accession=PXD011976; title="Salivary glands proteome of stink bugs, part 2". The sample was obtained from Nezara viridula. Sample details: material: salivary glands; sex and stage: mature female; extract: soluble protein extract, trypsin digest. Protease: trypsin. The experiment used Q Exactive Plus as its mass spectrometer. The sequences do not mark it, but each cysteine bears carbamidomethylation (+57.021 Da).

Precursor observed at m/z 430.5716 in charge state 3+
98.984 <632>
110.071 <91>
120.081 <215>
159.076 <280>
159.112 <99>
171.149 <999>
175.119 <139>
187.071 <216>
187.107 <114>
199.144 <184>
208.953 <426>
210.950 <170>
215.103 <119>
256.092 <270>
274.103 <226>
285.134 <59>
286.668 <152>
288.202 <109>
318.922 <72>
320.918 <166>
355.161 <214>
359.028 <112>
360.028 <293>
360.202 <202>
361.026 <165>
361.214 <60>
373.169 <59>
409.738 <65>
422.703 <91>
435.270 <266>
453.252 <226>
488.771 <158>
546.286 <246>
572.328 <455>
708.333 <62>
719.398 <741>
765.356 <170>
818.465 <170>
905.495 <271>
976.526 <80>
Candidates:
- VVDASVFHFLR - 99%
PTMs: none
Calculated monoisotopic mass: 1288.6928 Da
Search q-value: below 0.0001
Protein's organism: Nezara viridula
Fragment ions:
m/z 175.119: y(1) +R
m/z 288.202: y(2) +L
m/z 435.270: y(3) +F
m/z 572.328: y(4) +H
m/z 286.668: y(4)++
m/z 719.398: y(5) +F
m/z 360.202: y(5)++
m/z 818.465: y(6) +V
m/z 409.738: y(6)++
m/z 905.495: y(7) +S
m/z 453.252: y(7)++
m/z 976.526: y(8) +A
m/z 488.771: y(8)++
m/z 546.286: y(9)++ +D
m/z 199.144: b(2) +VV
m/z 171.149: a(2)
m/z 159.076: int(AS)
m/z 159.112: int(SV-CO)
m/z 187.071: int(DA)
m/z 187.107: int(SV)
m/z 215.103: int(VD)
m/z 256.092: int(DAS-H2O)
m/z 274.103: int(DAS)
m/z 285.134: int(FH)
m/z 373.169: int(VDAS)
m/z 110.071: H immonium
m/z 120.081: F immonium